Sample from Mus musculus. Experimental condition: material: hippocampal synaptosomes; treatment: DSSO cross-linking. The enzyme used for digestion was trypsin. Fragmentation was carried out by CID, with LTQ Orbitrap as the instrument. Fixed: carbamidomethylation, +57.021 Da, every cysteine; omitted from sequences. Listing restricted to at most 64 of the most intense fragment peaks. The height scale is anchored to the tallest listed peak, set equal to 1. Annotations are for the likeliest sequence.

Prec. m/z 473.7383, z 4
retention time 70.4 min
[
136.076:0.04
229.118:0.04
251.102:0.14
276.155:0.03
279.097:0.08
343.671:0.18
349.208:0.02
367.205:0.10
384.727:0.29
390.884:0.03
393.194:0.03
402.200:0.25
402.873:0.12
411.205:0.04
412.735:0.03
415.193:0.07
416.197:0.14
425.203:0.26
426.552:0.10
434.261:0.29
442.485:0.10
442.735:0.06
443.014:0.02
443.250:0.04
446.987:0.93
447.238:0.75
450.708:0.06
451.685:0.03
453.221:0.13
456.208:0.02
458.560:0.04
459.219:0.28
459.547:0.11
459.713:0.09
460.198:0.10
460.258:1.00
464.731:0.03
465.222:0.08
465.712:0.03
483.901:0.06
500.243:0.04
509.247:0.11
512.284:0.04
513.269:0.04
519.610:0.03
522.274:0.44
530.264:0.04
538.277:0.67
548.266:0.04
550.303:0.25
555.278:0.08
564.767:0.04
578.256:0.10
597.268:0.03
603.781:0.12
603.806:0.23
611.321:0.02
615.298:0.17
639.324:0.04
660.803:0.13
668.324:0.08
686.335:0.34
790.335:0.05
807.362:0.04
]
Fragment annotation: none
Assignment: unidentified
Observed mass: 1890.924 Da